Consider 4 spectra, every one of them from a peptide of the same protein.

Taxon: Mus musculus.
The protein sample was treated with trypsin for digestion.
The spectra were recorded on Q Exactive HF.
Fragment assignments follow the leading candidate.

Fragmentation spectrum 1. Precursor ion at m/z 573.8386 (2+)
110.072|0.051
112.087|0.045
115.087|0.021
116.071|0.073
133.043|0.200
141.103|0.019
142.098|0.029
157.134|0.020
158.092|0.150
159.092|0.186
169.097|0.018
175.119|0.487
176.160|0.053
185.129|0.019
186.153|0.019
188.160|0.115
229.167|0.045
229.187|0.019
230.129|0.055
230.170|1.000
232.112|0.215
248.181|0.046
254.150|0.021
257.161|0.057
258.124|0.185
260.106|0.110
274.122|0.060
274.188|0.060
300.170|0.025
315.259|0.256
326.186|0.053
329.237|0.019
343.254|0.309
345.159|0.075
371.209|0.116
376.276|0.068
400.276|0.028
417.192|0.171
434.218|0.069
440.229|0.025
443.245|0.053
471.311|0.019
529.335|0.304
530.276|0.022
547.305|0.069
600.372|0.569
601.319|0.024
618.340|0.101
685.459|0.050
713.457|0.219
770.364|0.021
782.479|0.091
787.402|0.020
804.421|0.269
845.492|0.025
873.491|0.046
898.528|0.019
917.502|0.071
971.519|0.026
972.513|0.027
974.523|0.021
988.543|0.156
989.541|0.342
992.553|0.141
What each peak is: R-NH3 immonium = 112.087; C(cam) immonium = 133.043; int. AI-CO = 157.134; y1-NH3 = 158.092; W immonium = 159.092; y1 = 175.119; int. AI = 185.129; int. WA-CO = 230.129; cleaved tag = 230.170; int. C(+57.02)V-CO = 232.112; y2-NH3 = 257.161; int. WA = 258.124; int. C(+57.02)V = 260.106; int. IC(+57.02) = 274.122; y2 = 274.188; a1 = 315.259; b1 = 343.254; int. AIC(+57.02) = 345.159; int. WAI = 371.209; y3-NH3 = 417.192; y3 = 434.218; b2 = 529.335; y4-NH3 = 530.276; y4 = 547.305; b3 = 600.372; y5-NH3 = 601.319; y5 = 618.340; a4 = 685.459; b4 = 713.457; y6 = 804.421; a5 = 845.492; b5 = 873.491
Candidate peptides:
- (+229.16)-IWAIC(+57.02)VR, probability 0.99

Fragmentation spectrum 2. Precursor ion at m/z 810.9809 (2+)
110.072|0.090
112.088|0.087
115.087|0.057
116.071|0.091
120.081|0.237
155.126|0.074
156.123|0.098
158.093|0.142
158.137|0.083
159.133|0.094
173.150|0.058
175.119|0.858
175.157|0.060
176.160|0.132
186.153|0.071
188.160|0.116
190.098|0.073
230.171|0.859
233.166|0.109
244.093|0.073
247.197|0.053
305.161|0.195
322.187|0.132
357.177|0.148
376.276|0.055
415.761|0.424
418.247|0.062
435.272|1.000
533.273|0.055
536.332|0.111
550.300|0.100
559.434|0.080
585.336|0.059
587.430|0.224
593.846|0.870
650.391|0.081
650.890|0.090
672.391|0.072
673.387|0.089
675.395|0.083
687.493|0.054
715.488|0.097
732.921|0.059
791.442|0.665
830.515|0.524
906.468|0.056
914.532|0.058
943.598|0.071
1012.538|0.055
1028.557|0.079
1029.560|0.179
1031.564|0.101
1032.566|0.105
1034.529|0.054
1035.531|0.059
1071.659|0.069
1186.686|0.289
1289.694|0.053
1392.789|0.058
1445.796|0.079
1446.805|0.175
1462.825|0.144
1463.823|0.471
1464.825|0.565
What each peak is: R-NH3 immonium = 112.088; F immonium = 120.081; y1-NH3 = 158.093; y1 = 175.119; cleaved tag = 230.171; int. QD = 244.093; y2-NH3 = 305.161; y2 = 322.187; int. QDL = 357.177; y3-NH3 = 418.247; y3 = 435.272; y4-NH3 = 533.273; b5^2 = 536.332; y4 = 550.300; a1 = 559.434; b6-NH3^2 = 585.336; b1 = 587.430; b6^2 = 593.846; b7^2 = 650.391; b7^2 13C = 650.890; a2 = 687.493; b2 = 715.488; y6 = 791.442; b3 = 830.515; y7 = 906.468; b4 = 943.598; y8 = 1034.529; y8 13C = 1035.531; b5 = 1071.659; b6 = 1186.686
Candidate peptides:
- (+229.16)-K(+229.16)QDLQDLFR, probability 0.99

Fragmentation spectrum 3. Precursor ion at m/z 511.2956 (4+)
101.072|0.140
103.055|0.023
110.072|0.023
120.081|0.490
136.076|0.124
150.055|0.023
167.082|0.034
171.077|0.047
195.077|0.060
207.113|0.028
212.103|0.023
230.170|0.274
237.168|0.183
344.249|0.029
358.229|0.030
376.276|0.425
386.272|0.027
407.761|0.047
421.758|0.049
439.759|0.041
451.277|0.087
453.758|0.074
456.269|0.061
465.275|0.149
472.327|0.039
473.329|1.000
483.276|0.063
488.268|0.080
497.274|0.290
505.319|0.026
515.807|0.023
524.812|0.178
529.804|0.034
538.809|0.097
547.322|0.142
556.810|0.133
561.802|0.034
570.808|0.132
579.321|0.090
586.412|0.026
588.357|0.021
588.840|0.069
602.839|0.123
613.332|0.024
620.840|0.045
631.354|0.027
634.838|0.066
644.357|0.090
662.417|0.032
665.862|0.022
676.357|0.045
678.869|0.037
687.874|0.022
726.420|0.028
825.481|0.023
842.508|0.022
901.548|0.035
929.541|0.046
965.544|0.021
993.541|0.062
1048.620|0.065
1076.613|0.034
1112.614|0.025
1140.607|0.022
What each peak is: Q immonium = 101.072; F immonium = 120.081; Y immonium = 136.076; cleaved tag = 230.170; y2^2 = 237.168; y1 = 376.276; b1 = 386.272; b5^2 = 453.758; y2 = 473.329; b6-H2O^2 = 488.268; b6^2 = 497.274; b7-H2O^2 = 561.802; b7^2 = 570.808; y3 = 586.412; b3-NH3 = 613.332; b8^2 = 634.838; b9-H2O^2 = 676.357; b4-NH3 = 726.420; b5-CH4SO = 842.508; b6-CH4SO = 929.541; a6 = 965.544; b6 = 993.541; b7-CH4SO = 1076.613; a7 = 1112.614; b7 = 1140.607
Candidate peptides:
- (+229.16)-RPM(+15.99)LYSFQTSLPK(+229.16), probability 0.99

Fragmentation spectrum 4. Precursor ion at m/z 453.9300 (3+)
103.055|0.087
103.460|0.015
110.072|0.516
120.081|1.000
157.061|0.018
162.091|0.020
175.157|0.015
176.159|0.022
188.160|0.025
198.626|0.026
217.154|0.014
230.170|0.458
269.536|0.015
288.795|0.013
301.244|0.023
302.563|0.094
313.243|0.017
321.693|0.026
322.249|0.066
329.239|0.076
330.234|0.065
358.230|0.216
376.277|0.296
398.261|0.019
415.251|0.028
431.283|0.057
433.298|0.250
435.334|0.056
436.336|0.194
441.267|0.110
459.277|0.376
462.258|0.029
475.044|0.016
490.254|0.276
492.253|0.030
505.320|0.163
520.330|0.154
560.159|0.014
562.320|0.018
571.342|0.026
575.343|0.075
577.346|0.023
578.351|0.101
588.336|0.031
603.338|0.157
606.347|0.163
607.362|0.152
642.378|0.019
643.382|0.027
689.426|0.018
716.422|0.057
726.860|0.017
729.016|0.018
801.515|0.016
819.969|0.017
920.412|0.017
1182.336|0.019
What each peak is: F immonium = 120.081; y2^2 = 217.154; cleaved tag = 230.170; a1 = 330.234; b1 = 358.230; y1 = 376.277; a2 = 431.283; y2 = 433.298; b2-H2O = 441.267; b2 = 459.277; y3 = 520.330; a3 = 578.351; b3-H2O = 588.336; b3 = 606.347; y4 = 607.362
Candidate peptides:
- (+229.16)-QTFFSSGK(+229.16), probability 0.99

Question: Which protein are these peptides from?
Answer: Carnitine O-palmitoyltransferase 1, muscle isoform (Cpt1b, Q924X2).

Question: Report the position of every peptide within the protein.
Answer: IWAICVR (151-157), RPMLYSFQTSLPK (163-175), QTFFSSGK (397-404), KQDLQDLFR (626-634).

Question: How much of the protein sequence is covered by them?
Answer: They cover 37 of 772 residues (5%).